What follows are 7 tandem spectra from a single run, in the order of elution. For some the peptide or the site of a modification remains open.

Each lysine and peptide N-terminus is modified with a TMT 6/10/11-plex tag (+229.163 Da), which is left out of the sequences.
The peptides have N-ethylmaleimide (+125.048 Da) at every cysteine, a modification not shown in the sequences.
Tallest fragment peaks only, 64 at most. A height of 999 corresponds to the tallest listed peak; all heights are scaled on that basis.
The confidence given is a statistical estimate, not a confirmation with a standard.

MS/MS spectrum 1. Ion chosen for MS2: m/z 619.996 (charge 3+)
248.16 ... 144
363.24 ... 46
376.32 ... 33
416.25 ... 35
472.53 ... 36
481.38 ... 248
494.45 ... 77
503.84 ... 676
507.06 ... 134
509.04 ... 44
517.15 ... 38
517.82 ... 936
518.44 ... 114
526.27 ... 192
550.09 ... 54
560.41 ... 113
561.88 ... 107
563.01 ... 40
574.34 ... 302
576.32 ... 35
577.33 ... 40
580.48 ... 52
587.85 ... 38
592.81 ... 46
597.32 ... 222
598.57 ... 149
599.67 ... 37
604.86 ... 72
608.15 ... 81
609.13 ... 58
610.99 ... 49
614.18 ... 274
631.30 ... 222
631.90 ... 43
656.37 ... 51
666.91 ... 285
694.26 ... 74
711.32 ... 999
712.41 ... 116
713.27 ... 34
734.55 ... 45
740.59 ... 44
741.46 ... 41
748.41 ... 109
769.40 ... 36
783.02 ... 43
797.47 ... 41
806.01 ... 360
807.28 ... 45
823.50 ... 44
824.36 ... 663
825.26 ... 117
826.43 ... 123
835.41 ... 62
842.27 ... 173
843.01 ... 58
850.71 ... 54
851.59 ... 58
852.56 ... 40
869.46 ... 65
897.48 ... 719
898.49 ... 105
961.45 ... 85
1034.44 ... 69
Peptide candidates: {"EVES(-h2o)IGAHLNAYSTR": 0.30, "E(-h2o)VESIGAHLNAYSTR": 0.25, "EVE(-h2o)SIGAHLNAYSTR": 0.25}
The fragments leave the site open.
Protein: Cytochrome b-c1 complex subunit 1, mitochondrial (Uqcrc1, Q9CZ13)
Interpreted peaks for the first candidate:
248.16 ... 144 (?)
363.24 ... 46 (y3)
376.32 ... 33 (?)
416.25 ... 35 (?)
472.53 ... 36 (?)
481.38 ... 248 (y8^2)
494.45 ... 77 (?)
503.84 ... 676 (?)
507.06 ... 134 (?)
509.04 ... 44 (?)
517.15 ... 38 (?)
517.82 ... 936 (b8^2)
518.44 ... 114 (?)
526.27 ... 192 (y4)
550.09 ... 54 (?)
560.41 ... 113 (?)
561.88 ... 107 (?)
563.01 ... 40 (?)
574.34 ... 302 (b9^2)
576.32 ... 35 (?)
577.33 ... 40 (?)
580.48 ... 52 (?)
587.85 ... 38 (?)
592.81 ... 46 (?)
597.32 ... 222 (y5)
598.57 ... 149 (?)
599.67 ... 37 (?)
604.86 ... 72 (?)
608.15 ... 81 (?)
609.13 ... 58 (?)
610.99 ... 49 (?)
614.18 ... 274 (parent-H2O^3)
631.30 ... 222 (b10^2)
631.90 ... 43 (?)
656.37 ... 51 (b4)
666.91 ... 285 (b11^2)
694.26 ... 74 (y6-NH3)
711.32 ... 999 (y6)
712.41 ... 116 (y6 iso1)
713.27 ... 34 (?)
734.55 ... 45 (?)
740.59 ... 44 (?)
741.46 ... 41 (?)
748.41 ... 109 (b12^2)
769.40 ... 36 (b5)
783.02 ... 43 (?)
797.47 ... 41 (?)
806.01 ... 360 (?)
807.28 ... 45 (?)
823.50 ... 44 (?)
824.36 ... 663 (y7)
825.26 ... 117 (y7 iso1)
826.43 ... 123 (b6)
835.41 ... 62 (?)
842.27 ... 173 (b14^2)
843.01 ... 58 (?)
850.71 ... 54 (?)
851.59 ... 58 (?)
852.56 ... 40 (?)
869.46 ... 65 (?)
897.48 ... 719 (b7)
898.49 ... 105 (b7 iso1)
961.45 ... 85 (y8)
1034.44 ... 69 (b8)

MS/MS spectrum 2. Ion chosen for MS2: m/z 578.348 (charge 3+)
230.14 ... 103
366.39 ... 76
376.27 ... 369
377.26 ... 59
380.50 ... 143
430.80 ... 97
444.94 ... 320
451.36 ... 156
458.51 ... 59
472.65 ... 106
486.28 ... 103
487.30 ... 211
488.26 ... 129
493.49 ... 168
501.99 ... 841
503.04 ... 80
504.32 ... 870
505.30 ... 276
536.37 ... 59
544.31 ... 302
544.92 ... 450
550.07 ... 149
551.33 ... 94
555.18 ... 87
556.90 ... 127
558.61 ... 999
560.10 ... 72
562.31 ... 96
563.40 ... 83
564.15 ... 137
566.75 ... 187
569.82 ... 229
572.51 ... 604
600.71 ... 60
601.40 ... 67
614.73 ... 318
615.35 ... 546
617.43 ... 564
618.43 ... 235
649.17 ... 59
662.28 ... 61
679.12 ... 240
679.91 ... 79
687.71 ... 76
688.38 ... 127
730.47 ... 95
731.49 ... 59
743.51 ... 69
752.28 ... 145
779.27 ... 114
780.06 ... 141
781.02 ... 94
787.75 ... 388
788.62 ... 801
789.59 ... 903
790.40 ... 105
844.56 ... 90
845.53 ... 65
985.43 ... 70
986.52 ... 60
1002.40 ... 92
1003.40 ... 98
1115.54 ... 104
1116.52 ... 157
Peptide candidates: {"IRMEENIIQK via the M+1 peak": 0.95}
Chemical formula: C70[13C]8H136N18[15N]2O21S; Protein: Kelch domain-containing protein 7A (Klhdc7a, A2APT9)
Interpreted peaks:
230.14 ... 103 (?)
366.39 ... 76 (?)
376.27 ... 369 (y1)
377.26 ... 59 (y1 iso1)
380.50 ... 143 (b4^2)
430.80 ... 97 (?)
444.94 ... 320 (b5^2)
451.36 ... 156 (?)
458.51 ... 59 (?)
472.65 ... 106 (?)
486.28 ... 103 (y2-H2O)
487.30 ... 211 (y6^2 or y2-NH3)
488.26 ... 129 (?)
493.49 ... 168 (?)
501.99 ... 841 (b6^2)
503.04 ... 80 (?)
504.32 ... 870 (y2)
505.30 ... 276 (y2 iso1)
536.37 ... 59 (?)
544.31 ... 302 (?)
544.92 ... 450 (?)
550.07 ... 149 (?)
551.33 ... 94 (?)
555.18 ... 87 (?)
556.90 ... 127 (?)
558.61 ... 999 (b7^2)
560.10 ... 72 (?)
562.31 ... 96 (?)
563.40 ... 83 (?)
564.15 ... 137 (?)
566.75 ... 187 (?)
569.82 ... 229 (?)
572.51 ... 604 (?)
600.71 ... 60 (?)
601.40 ... 67 (?)
614.73 ... 318 (b8^2)
615.35 ... 546 (?)
617.43 ... 564 (y3)
618.43 ... 235 (y3 iso1)
649.17 ... 59 (?)
662.28 ... 61 (?)
679.12 ... 240 (b9^2)
679.91 ... 79 (?)
687.71 ... 76 (?)
688.38 ... 127 (?)
730.47 ... 95 (y4)
731.49 ... 59 (?)
743.51 ... 69 (?)
752.28 ... 145 (?)
779.27 ... 114 (?)
780.06 ... 141 (?)
781.02 ... 94 (?)
787.75 ... 388 (?)
788.62 ... 801 (?)
789.59 ... 903 (?)
790.40 ... 105 (?)
844.56 ... 90 (y5)
845.53 ... 65 (?)
985.43 ... 70 (b6-NH3)
986.52 ... 60 (?)
1002.40 ... 92 (b6)
1003.40 ... 98 (?)
1115.54 ... 104 (b7)
1116.52 ... 157 (?)

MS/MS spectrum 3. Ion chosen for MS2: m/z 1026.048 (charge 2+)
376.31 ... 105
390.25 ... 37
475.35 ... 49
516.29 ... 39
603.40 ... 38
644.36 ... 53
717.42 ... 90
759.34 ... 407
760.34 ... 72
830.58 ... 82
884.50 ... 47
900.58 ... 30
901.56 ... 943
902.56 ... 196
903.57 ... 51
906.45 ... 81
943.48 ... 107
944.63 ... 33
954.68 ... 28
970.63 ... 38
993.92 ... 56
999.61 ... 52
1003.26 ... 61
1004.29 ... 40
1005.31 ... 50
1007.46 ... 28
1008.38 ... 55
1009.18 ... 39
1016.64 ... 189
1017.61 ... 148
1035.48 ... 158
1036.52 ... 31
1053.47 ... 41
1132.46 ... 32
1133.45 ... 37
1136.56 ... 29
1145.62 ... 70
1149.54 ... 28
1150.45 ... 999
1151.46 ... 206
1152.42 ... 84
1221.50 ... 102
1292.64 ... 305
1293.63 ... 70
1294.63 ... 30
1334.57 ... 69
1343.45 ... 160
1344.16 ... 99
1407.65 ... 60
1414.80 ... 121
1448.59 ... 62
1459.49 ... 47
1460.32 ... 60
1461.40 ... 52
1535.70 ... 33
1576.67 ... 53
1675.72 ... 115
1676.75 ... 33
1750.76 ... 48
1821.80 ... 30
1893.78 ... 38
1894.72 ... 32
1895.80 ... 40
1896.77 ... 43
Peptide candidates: {"ASQQDFEN(deam)ALNQVK": 0.99}
Chemical formula: C83[13C]8H145N21[15N]2O30; Protein: Enoyl-CoA delta isomerase 2 (Eci2, Q9WUR2)
Interpreted peaks:
376.31 ... 105 (y1)
390.25 ... 37 (?)
475.35 ... 49 (y2)
516.29 ... 39 (b3)
603.40 ... 38 (y3)
644.36 ... 53 (b4)
717.42 ... 90 (y4)
759.34 ... 407 (b5)
760.34 ... 72 (b5 iso1)
830.58 ... 82 (y5)
884.50 ... 47 (y6-NH3)
900.58 ... 30 (?)
901.56 ... 943 (y6)
902.56 ... 196 (y6 iso1)
903.57 ... 51 (?)
906.45 ... 81 (b6)
943.48 ... 107 (?)
944.63 ... 33 (?)
954.68 ... 28 (?)
970.63 ... 38 (?)
993.92 ... 56 (?)
999.61 ... 52 (y7-NH3)
1003.26 ... 61 (?)
1004.29 ... 40 (?)
1005.31 ... 50 (?)
1007.46 ... 28 (a7)
1008.38 ... 55 (?)
1009.18 ... 39 (?)
1016.64 ... 189 (y7)
1017.61 ... 148 (y7 iso1)
1035.48 ... 158 (b7)
1036.52 ... 31 (b7 iso1)
1053.47 ... 41 (?)
1132.46 ... 32 (b8-H2O)
1133.45 ... 37 (b8-NH3)
1136.56 ... 29 (?)
1145.62 ... 70 (y8)
1149.54 ... 28 (?)
1150.45 ... 999 (b8)
1151.46 ... 206 (b8 iso1)
1152.42 ... 84 (?)
1221.50 ... 102 (b9)
1292.64 ... 305 (y9)
1293.63 ... 70 (y9 iso1)
1294.63 ... 30 (?)
1334.57 ... 69 (b10)
1343.45 ... 160 (?)
1344.16 ... 99 (?)
1407.65 ... 60 (y10)
1414.80 ... 121 (?)
1448.59 ... 62 (b11)
1459.49 ... 47 (?)
1460.32 ... 60 (?)
1461.40 ... 52 (?)
1535.70 ... 33 (y11)
1576.67 ... 53 (b12)
1675.72 ... 115 (b13)
1676.75 ... 33 (b13 iso1)
1750.76 ... 48 (y13)
1821.80 ... 30 (?)
1893.78 ... 38 (?)
1894.72 ... 32 (?)
1895.80 ... 40 (?)
1896.77 ... 43 (?)

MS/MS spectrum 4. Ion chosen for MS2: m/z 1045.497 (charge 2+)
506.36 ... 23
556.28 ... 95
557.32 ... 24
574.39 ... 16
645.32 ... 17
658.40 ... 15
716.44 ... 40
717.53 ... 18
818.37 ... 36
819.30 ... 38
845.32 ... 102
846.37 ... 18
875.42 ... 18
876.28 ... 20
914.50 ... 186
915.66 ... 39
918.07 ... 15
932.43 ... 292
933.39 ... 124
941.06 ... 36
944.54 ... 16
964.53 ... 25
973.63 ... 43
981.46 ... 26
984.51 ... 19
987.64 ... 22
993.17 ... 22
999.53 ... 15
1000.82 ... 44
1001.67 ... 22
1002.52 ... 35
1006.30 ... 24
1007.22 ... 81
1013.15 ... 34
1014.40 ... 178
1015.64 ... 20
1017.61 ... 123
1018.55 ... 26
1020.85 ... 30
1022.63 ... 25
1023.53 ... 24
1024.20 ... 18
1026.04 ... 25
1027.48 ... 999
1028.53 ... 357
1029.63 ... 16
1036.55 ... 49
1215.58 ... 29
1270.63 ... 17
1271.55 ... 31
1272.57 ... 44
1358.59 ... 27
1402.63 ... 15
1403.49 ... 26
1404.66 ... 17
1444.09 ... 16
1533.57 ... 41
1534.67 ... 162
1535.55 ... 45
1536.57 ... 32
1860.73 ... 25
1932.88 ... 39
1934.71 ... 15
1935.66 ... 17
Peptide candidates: {"GPGDMMGPQGLSPEEMAR via the M+1 peak": 0.70, "GPGDMMGPQ(deam)GLSPEEMAR": 0.05}
The 1 Da shift has two readings: isotope or deamidation.
Interpreted peaks for the first candidate:
506.36 ... 23 (y4)
556.28 ... 95 (b4)
557.32 ... 24 (b4 iso1)
574.39 ... 16 (?)
645.32 ... 17 (?)
658.40 ... 15 (?)
716.44 ... 40 (?)
717.53 ... 18 (?)
818.37 ... 36 (b6)
819.30 ... 38 (y7)
845.32 ... 102 (?)
846.37 ... 18 (?)
875.42 ... 18 (b7)
876.28 ... 20 (?)
914.50 ... 186 (y8-H2O)
915.66 ... 39 (y8-H2O iso1)
918.07 ... 15 (?)
932.43 ... 292 (y8)
933.39 ... 124 (y8 iso1)
941.06 ... 36 (?)
944.54 ... 16 (?)
964.53 ... 25 (?)
973.63 ... 43 (?)
981.46 ... 26 (?)
984.51 ... 19 (?)
987.64 ... 22 (?)
993.17 ... 22 (?)
999.53 ... 15 (?)
1000.82 ... 44 (?)
1001.67 ... 22 (?)
1002.52 ... 35 (?)
1006.30 ... 24 (?)
1007.22 ... 81 (?)
1013.15 ... 34 (?)
1014.40 ... 178 (?)
1015.64 ... 20 (?)
1017.61 ... 123 (?)
1018.55 ... 26 (?)
1020.85 ... 30 (?)
1022.63 ... 25 (?)
1023.53 ... 24 (?)
1024.20 ... 18 (?)
1026.04 ... 25 (?)
1027.48 ... 999 (?)
1028.53 ... 357 (?)
1029.63 ... 16 (?)
1036.55 ... 49 (?)
1215.58 ... 29 (?)
1270.63 ... 17 (b11)
1271.55 ... 31 (y12)
1272.57 ... 44 (?)
1358.59 ... 27 (?)
1402.63 ... 15 (?)
1403.49 ... 26 (?)
1404.66 ... 17 (?)
1444.09 ... 16 (?)
1533.57 ... 41 (y14)
1534.67 ... 162 (?)
1535.55 ... 45 (?)
1536.57 ... 32 (?)
1860.73 ... 25 (?)
1932.88 ... 39 (?)
1934.71 ... 15 (?)
1935.66 ... 17 (?)

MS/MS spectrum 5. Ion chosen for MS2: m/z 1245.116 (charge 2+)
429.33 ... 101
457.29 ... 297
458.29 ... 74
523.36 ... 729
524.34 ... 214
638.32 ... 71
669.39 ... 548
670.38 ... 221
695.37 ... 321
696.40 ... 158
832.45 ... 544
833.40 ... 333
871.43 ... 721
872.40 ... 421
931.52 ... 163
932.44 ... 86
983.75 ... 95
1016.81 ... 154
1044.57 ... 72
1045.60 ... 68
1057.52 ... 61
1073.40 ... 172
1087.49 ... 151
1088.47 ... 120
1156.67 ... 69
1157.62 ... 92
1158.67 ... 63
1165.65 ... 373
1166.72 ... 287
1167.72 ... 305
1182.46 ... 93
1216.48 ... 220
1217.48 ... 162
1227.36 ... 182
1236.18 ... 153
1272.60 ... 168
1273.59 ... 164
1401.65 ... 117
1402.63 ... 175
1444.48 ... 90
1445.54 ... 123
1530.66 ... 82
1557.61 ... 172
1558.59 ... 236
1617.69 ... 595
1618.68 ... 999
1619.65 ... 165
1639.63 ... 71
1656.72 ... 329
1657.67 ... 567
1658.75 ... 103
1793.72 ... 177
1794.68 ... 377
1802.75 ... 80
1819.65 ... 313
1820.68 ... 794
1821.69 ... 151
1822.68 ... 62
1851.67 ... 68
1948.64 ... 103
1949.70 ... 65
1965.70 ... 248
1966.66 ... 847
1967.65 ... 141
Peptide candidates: {"NLPDSDSEECLVHGDFK via the M+1 peak": 0.98}
Chemical formula: C102[13C]8H168N24[15N]2O37S; Protein: Acyl-CoA dehydrogenase family member 11 (Acad11, Q80XL6)
Interpreted peaks:
429.33 ... 101 (a2)
457.29 ... 297 (b2)
458.29 ... 74 (b2 iso1)
523.36 ... 729 (y2)
524.34 ... 214 (y2 iso1)
638.32 ... 71 (y3)
669.39 ... 548 (b4)
670.38 ... 221 (b4 iso1)
695.37 ... 321 (y4)
696.40 ... 158 (y4 iso1)
832.45 ... 544 (y5)
833.40 ... 333 (y5 iso1)
871.43 ... 721 (b6)
872.40 ... 421 (b6 iso1)
931.52 ... 163 (y6)
932.44 ... 86 (y6 iso1)
983.75 ... 95 (?)
1016.81 ... 154 (?)
1044.57 ... 72 (y7)
1045.60 ... 68 (?)
1057.52 ... 61 (?)
1073.40 ... 172 (?)
1087.49 ... 151 (b8)
1088.47 ... 120 (b8 iso1)
1156.67 ... 69 (?)
1157.62 ... 92 (?)
1158.67 ... 63 (?)
1165.65 ... 373 (?)
1166.72 ... 287 (?)
1167.72 ... 305 (?)
1182.46 ... 93 (?)
1216.48 ... 220 (b9)
1217.48 ... 162 (b9 iso1)
1227.36 ... 182 (?)
1236.18 ... 153 (?)
1272.60 ... 168 (y8)
1273.59 ... 164 (y8 iso1)
1401.65 ... 117 (y9)
1402.63 ... 175 (?)
1444.48 ... 90 (b10)
1445.54 ... 123 (?)
1530.66 ... 82 (y10)
1557.61 ... 172 (b11)
1558.59 ... 236 (?)
1617.69 ... 595 (y11)
1618.68 ... 999 (?)
1619.65 ... 165 (?)
1639.63 ... 71 (b12-NH3)
1656.72 ... 329 (b12)
1657.67 ... 567 (?)
1658.75 ... 103 (?)
1793.72 ... 177 (b13)
1794.68 ... 377 (?)
1802.75 ... 80 (y13-NH3)
1819.65 ... 313 (y13)
1820.68 ... 794 (?)
1821.69 ... 151 (?)
1822.68 ... 62 (?)
1851.67 ... 68 (?)
1948.64 ... 103 (?)
1949.70 ... 65 (?)
1965.70 ... 248 (b15)
1966.66 ... 847 (?)
1967.65 ... 141 (?)

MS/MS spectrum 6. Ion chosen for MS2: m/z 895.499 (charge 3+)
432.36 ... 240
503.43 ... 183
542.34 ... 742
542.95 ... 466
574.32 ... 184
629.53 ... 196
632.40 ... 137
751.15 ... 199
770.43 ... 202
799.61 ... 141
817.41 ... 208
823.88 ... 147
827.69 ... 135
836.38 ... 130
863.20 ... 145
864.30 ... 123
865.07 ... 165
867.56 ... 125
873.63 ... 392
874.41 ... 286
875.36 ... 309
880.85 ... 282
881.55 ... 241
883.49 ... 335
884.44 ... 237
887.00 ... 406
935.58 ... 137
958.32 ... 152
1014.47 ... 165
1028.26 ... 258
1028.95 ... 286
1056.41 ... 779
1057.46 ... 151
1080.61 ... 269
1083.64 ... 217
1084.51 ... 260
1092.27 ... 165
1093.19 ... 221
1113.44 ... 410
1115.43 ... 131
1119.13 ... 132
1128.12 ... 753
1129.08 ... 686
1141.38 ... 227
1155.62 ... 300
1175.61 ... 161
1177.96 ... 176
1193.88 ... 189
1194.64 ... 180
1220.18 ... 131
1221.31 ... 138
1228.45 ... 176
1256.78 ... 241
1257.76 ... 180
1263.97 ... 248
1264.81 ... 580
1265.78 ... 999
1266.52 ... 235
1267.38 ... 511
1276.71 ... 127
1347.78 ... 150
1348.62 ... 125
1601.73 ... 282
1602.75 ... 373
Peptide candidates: {"TENPVIMGLSSQN(deam)GQLRGPVK": 0.95}
Chemical formula: C110[13C]8H200N30[15N]2O36S; Protein: Probable ATP-dependent RNA helicase DDX6 (Ddx6, P54823)
Interpreted peaks:
432.36 ... 240 (a2)
503.43 ... 183 (?)
542.34 ... 742 (y8^2)
542.95 ... 466 (?)
574.32 ... 184 (b3)
629.53 ... 196 (y4)
632.40 ... 137 (?)
751.15 ... 199 (y12^2)
770.43 ... 202 (b5)
799.61 ... 141 (?)
817.41 ... 208 (?)
823.88 ... 147 (?)
827.69 ... 135 (?)
836.38 ... 130 (y14^2)
863.20 ... 145 (?)
864.30 ... 123 (?)
865.07 ... 165 (?)
867.56 ... 125 (?)
873.63 ... 392 (?)
874.41 ... 286 (?)
875.36 ... 309 (?)
880.85 ... 282 (?)
881.55 ... 241 (y6-NH3)
883.49 ... 335 (b6)
884.44 ... 237 (b6 iso1)
887.00 ... 406 (?)
935.58 ... 137 (?)
958.32 ... 152 (y16^2)
1014.47 ... 165 (b7)
1028.26 ... 258 (?)
1028.95 ... 286 (b17^2)
1056.41 ... 779 (y18^2)
1057.46 ... 151 (?)
1080.61 ... 269 (?)
1083.64 ... 217 (y8)
1084.51 ... 260 (?)
1092.27 ... 165 (?)
1093.19 ... 221 (?)
1113.44 ... 410 (y19^2)
1115.43 ... 131 (?)
1119.13 ... 132 (?)
1128.12 ... 753 (?)
1129.08 ... 686 (?)
1141.38 ... 227 (?)
1155.62 ... 300 (?)
1175.61 ... 161 (?)
1177.96 ... 176 (y20^2)
1193.88 ... 189 (?)
1194.64 ... 180 (?)
1220.18 ... 131 (?)
1221.31 ... 138 (?)
1228.45 ... 176 (?)
1256.78 ... 241 (?)
1257.76 ... 180 (?)
1263.97 ... 248 (?)
1264.81 ... 580 (?)
1265.78 ... 999 (?)
1266.52 ... 235 (?)
1267.38 ... 511 (?)
1276.71 ... 127 (?)
1347.78 ... 150 (?)
1348.62 ... 125 (?)
1601.73 ... 282 (b13)
1602.75 ... 373 (?)

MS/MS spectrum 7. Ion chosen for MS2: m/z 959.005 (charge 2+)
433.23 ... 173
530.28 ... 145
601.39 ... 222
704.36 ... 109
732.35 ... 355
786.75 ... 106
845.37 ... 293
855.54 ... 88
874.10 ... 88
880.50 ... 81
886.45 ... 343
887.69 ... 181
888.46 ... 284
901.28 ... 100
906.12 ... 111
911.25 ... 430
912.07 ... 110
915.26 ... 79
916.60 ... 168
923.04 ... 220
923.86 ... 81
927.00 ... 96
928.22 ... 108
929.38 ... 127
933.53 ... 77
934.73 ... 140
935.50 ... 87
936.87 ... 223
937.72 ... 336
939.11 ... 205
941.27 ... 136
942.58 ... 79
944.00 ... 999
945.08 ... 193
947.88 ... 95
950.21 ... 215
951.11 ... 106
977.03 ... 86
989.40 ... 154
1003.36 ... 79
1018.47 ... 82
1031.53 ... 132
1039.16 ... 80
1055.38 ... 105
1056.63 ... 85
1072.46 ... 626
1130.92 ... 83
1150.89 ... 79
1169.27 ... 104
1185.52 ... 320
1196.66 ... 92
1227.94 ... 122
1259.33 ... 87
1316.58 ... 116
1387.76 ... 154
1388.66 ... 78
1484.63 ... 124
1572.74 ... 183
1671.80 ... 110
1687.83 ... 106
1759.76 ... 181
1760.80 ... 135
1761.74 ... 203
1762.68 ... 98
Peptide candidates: {"DGQAMLWDLNE(-h2o)GK": 0.60, "DGQAMLWD(-h2o)LNEGK": 0.25}
The fragments leave the site open.
Protein: Small ribosomal subunit protein RACK1 (Rack1, P68040)
Interpreted peaks for the first candidate:
433.23 ... 173 (y2)
530.28 ... 145 (b3)
601.39 ... 222 (b4)
704.36 ... 109 (a5)
732.35 ... 355 (b5)
786.75 ... 106 (?)
845.37 ... 293 (b6)
855.54 ... 88 (?)
874.10 ... 88 (?)
880.50 ... 81 (?)
886.45 ... 343 (y6)
887.69 ... 181 (?)
888.46 ... 284 (?)
901.28 ... 100 (?)
906.12 ... 111 (?)
911.25 ... 430 (?)
912.07 ... 110 (?)
915.26 ... 79 (?)
916.60 ... 168 (?)
923.04 ... 220 (?)
923.86 ... 81 (?)
927.00 ... 96 (?)
928.22 ... 108 (?)
929.38 ... 127 (?)
933.53 ... 77 (?)
934.73 ... 140 (?)
935.50 ... 87 (?)
936.87 ... 223 (?)
937.72 ... 336 (?)
939.11 ... 205 (?)
941.27 ... 136 (?)
942.58 ... 79 (?)
944.00 ... 999 (?)
945.08 ... 193 (?)
947.88 ... 95 (?)
950.21 ... 215 (parent-H2O^2)
951.11 ... 106 (?)
977.03 ... 86 (?)
989.40 ... 154 (?)
1003.36 ... 79 (a7)
1018.47 ... 82 (?)
1031.53 ... 132 (b7)
1039.16 ... 80 (?)
1055.38 ... 105 (?)
1056.63 ... 85 (?)
1072.46 ... 626 (y7)
1130.92 ... 83 (?)
1150.89 ... 79 (?)
1169.27 ... 104 (?)
1185.52 ... 320 (y8)
1196.66 ... 92 (?)
1227.94 ... 122 (?)
1259.33 ... 87 (?)
1316.58 ... 116 (y9)
1387.76 ... 154 (y10)
1388.66 ... 78 (y10 iso1)
1484.63 ... 124 (b11)
1572.74 ... 183 (y12)
1671.80 ... 110 (?)
1687.83 ... 106 (?)
1759.76 ... 181 (?)
1760.80 ... 135 (?)
1761.74 ... 203 (?)
1762.68 ... 98 (?)

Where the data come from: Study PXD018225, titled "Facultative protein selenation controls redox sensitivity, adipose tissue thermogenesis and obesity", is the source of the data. Sample source (organism): Mus musculus. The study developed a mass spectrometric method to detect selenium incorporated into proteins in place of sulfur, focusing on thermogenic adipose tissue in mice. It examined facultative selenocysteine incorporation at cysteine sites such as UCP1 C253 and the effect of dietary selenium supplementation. Digestion of the proteins employed trypsin. The peptide ions were fragmented by CID; the mass spectrometer was LTQ Orbitrap Velos. Fragment tolerance: 0.5 m/z.